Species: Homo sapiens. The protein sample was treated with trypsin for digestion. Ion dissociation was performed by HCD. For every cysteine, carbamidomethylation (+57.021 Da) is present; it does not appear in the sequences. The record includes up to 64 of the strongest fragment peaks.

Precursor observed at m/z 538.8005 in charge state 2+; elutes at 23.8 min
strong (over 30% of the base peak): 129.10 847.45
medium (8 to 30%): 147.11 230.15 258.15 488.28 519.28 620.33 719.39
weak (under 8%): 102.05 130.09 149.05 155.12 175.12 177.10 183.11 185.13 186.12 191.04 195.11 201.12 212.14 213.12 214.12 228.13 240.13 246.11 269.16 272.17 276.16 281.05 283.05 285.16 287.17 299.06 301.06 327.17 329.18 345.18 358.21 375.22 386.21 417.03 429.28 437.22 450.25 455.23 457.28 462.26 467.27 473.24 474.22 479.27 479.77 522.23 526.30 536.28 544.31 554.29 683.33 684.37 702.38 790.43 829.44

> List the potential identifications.
TKGAVTGSVEK
Confidence: 0.99
Alternatives: none in contention

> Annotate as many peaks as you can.
- 102.05: E immonium
- 129.10: y1-H2O
- 130.09: y1-NH3
- 147.11: y1
- 183.11: internal VT-H2O
- 186.12: internal KG
- 201.12: internal VT
- 212.14: b2-H2O
- 213.12: b2-NH3
- 228.13: internal GAV
- 230.15: b2
- 246.11: internal TGS
- 258.15: y2-H2O
- 269.16: b3-H2O
- 276.16: y2
- 287.17: b3
- 329.18: internal GAVT
- 345.18: internal VTGS
- 358.21: b4
- 375.22: y3
- 429.28: a5
- 457.28: b5
- 462.26: y4
- 479.27: y10-H2O 2+
- 479.77: y10-NH3 2+
- 488.28: y10 2+
- 519.28: y5
- 620.33: y6
- 684.37: b8-H2O
- 702.38: b8
- 719.39: y7
- 790.43: y8
- 829.44: y9-H2O
- 847.45: y9

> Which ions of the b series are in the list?
b2, b3, b4, b5 and b8.

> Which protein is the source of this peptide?
Perilipin-2 (PLIN2, Q99541), residues 141 to 151.

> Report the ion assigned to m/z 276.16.
You are looking at y2 at m/z 276.16, which corresponds to the last 2 residues (EK), charge 1+.

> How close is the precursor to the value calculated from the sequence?
The error is -0.8 ppm, given a calculated m/z of 538.8009.